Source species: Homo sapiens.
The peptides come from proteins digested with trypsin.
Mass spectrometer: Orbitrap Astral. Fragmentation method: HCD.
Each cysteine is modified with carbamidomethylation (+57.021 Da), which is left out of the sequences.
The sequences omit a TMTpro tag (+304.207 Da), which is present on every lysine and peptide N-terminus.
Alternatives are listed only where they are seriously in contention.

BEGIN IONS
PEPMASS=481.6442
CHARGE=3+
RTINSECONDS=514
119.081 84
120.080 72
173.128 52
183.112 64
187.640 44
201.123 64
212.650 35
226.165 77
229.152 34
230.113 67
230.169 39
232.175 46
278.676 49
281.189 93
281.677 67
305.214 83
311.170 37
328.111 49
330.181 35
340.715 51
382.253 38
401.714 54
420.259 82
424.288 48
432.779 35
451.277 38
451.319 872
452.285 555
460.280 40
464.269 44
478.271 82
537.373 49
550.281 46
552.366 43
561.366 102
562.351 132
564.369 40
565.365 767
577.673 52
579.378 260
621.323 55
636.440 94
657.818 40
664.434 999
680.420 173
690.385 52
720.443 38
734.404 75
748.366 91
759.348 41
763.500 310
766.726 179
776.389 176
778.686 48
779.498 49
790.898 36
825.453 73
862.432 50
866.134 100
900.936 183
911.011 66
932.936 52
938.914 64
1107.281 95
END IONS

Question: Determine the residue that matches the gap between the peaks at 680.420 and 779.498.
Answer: Delta = 99.078; match: valine (V) (residue mass 99.068).

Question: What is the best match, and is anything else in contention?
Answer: FLVVTQK (prob. 0.99)

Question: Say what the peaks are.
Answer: 664.434 -> b3 | 451.319 -> y1 | 565.365 -> b2 | 452.285 -> b1 | 763.500 -> b4 | 579.378 -> y2 | 680.420 -> y3 | 562.351 -> y2-NH3 | 561.366 -> y2-H2O | 636.440 -> a3 | 305.214 -> intact tag | 226.165 -> y1²⁺ | 120.080 -> imm. F | 281.677 -> y2-NH3²⁺ | 230.113 -> internal TQ | 201.123 -> internal VT | 183.112 -> internal VT-H2O | 173.128 -> internal VT-CO | 340.715 -> y3²⁺ | 537.373 -> a2 | 779.498 -> y4 | 424.288 -> a1

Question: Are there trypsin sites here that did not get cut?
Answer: Count: 0.

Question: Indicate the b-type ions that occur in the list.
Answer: b1, b2, b3 and b4.

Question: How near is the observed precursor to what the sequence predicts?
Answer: The calculated m/z is 481.6457, so the error is -3.2 ppm.

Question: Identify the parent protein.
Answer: E3 ubiquitin-protein ligase HUWE1 (HUWE1, Q7Z6Z7), residues 1241 to 1247.